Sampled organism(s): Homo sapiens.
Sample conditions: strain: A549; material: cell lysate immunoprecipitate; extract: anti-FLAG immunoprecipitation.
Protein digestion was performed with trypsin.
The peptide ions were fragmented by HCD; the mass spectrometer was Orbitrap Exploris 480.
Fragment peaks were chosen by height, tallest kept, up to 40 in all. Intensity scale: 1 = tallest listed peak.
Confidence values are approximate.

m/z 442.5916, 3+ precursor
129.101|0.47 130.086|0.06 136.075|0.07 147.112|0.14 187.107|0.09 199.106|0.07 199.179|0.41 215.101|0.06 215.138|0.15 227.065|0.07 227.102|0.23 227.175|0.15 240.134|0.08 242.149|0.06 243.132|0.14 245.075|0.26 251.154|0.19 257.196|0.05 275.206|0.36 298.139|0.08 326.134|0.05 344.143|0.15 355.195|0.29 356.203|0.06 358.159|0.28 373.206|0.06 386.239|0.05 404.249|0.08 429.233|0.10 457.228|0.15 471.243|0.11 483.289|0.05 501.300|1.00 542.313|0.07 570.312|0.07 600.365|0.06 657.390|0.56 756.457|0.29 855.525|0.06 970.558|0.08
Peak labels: 147.112: y1, 275.206: y2, 404.249: y3, 501.300: y4, 251.154: y4²⁺, 600.365: y5, 657.390: y6, 756.457: y7, 855.525: y8, 970.558: y9, 227.175: b2, 471.243: b4, 570.312: b5, 129.101: y1-H2O, 130.086: y1-NH3, 257.196: y2-H2O, 386.239: y3-H2O, 483.289: y4-H2O, 242.149: y4-H2O²⁺, 199.179: a2, 542.313: a5, 187.107: DV-CO internal, 199.106: PE-CO internal, 215.101: DV internal, 215.138: LE-CO internal, 227.065: ED-H2O internal, 227.102: PE internal, 243.132: LE internal, 245.075: ED internal, 326.134: EDV-H2O internal, 344.143: EDV internal, 355.195: PEK internal, 358.159: LED internal, 457.228: LEDV internal
Putative IDs:
#1 ILEDVVGVPEKK [0.99]
Modifications: none
Error: -5.5 ppm
Share of listed intensity explained: 93%
Backbone bonds with an ion: 10 of 11
From protein: Targeting protein for Xklp2 (TPX2, Q9ULW0)
Protein's organism: Homo sapiens
Precursor neutral mass: 1324.753 Da
Residues whose order the peaks leave open: none